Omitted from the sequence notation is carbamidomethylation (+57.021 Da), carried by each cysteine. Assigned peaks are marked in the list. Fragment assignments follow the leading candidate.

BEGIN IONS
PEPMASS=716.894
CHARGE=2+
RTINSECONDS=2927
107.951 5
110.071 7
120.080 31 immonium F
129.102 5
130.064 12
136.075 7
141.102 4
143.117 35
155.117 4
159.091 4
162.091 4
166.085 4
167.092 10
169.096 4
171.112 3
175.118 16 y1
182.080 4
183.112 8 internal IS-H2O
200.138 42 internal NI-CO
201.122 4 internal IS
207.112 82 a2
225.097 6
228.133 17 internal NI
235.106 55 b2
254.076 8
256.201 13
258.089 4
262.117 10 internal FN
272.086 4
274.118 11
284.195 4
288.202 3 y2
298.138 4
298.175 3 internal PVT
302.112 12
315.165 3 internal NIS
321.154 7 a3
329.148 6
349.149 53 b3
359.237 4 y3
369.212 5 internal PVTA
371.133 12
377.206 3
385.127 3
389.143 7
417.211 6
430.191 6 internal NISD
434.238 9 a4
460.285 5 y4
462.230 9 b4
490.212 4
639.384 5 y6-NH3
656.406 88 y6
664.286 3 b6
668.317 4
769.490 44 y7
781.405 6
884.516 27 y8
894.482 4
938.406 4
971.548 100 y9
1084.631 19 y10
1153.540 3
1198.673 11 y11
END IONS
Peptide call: SFNISDIPVTAIR
Est. probability: 99%
Modified residues: none; Elemental formula: C64H105N17O20; Monoisotopic mass: 1431.7722 Da; Bond coverage: 10 of 12; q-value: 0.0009; Stretches of unproven order: S1-F2, P8-V9

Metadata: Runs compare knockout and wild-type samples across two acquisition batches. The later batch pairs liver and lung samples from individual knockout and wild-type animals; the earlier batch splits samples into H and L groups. Recorded for this sample: material: liver. Protease for the digest: trypsin. The spectra were recorded with HCD fragmentation.